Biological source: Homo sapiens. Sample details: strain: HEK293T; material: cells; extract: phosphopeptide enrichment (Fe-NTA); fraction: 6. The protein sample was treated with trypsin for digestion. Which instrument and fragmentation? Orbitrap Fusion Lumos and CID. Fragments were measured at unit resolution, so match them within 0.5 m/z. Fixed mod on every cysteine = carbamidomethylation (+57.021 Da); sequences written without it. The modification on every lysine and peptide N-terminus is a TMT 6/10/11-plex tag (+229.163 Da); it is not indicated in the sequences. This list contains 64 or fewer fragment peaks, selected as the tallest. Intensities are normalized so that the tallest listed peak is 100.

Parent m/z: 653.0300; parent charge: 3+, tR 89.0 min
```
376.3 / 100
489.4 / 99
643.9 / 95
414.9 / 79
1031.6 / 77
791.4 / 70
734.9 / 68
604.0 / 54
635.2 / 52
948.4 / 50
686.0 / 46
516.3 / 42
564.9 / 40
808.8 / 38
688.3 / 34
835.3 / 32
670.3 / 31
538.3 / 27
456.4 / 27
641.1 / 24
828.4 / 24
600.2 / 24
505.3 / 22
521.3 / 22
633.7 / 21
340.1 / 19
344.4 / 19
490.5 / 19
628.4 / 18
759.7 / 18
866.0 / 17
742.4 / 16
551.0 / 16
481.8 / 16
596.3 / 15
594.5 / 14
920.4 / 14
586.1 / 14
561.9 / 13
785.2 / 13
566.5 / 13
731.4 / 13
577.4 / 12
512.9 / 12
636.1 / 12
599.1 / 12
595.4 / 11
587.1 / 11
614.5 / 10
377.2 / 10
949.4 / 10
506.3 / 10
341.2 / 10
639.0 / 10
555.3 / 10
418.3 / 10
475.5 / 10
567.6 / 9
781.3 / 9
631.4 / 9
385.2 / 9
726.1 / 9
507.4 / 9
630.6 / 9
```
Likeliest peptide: ANTTAFLT(+79.97)PLEIK 99%
Modified residues: phosphorylation on T8; Calculated mass: 1956.0739 Da; Precursor mass error: -2.9 ppm; Source protein: CD2-associated protein (CD2AP, Q9Y5K6); Residues: 558-570; Organism: Homo sapiens; Order not fixed by the main ion series: A1-A5, L10-E11
Peak identities:
y1	376.3
y1 isotope	377.2
y5++	414.9
b6++	418.3
y2	489.4
y2 isotope	490.5
y6++	505.3
y7-H3PO4++	512.9
b3 or b8-H3PO4++	516.3
y7++	561.9
b9-H3PO4++ or b8++	564.9
y8++	635.2
b10++ or b5-H2O	670.3
b11-H3PO4++	686.0
b5	688.3
y4	731.4
b11++	734.9
b12-H3PO4++	742.4
b12++	791.4
y5	828.4
b6	835.3
b7	948.4
b7 isotope	949.4